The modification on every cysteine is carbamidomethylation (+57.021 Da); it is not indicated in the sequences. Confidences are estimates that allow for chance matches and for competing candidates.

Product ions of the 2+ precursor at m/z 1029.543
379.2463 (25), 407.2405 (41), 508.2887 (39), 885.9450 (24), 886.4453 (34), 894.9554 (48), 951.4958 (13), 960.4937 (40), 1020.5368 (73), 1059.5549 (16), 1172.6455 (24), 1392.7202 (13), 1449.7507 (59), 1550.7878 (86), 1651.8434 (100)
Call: GVLHTTGGYLVYAALTHER
Certainty: 99%
PTMs: none | Theoretical neutral mass: 2057.0694 Da | Matched intensity: 100% | Backbone bonds with an ion: 9 of 18 | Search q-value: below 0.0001 | Source protein: Acetyl-coenzyme A synthetase 1 (acsA1, Q88EH6) | Residues: 273-291 | Organism: Pseudomonas putida | Observed mass: 2057.071 Da | Order not fixed by the main ion series: G1-V2, G8-Y9, Y12-R19
Interpreted peaks:
379.2463	a4
407.2405	b4
508.2887	b5
885.9450	y16-H2O++
886.4453	b9
894.9554	y16++
951.4958	y17++
960.4937	y8
1020.5368	p-H2O++
1059.5549	y9
1172.6455	y10
1392.7202	y12
1449.7507	y13
1550.7878	y14
1651.8434	y15

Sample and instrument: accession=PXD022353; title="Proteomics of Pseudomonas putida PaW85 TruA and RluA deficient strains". Source organism: Pseudomonas putida KT2440. The digesting enzyme was trypsin. Mass spectrometer used: LTQ Orbitrap XL.